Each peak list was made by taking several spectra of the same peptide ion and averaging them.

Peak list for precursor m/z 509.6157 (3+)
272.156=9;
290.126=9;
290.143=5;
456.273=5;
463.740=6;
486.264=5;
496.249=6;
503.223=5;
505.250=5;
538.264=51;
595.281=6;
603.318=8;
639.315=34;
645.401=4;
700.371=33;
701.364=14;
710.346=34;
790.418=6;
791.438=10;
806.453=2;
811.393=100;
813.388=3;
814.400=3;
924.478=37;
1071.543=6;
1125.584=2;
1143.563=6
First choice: SALLAFLTATPHER
Conf.: secure
Competing matches: none
PTMs: none; Monoisotopic mass: 1525.8253 Da; Share of listed intensity explained: 67%; Backbone bonds with an ion: 7 of 13; Stretches of unproven order: S1-L3, L4-A5, P11-R14
Annotation: b3 (272.16); b5 (456.27); y4 (538.26); y5 (639.32); y6 (710.35); y7 (811.39); y8 (924.48); y9 (1071.54)

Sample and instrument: Sample source (organism): Zea mays. Tandem mass spectra were obtained by CID.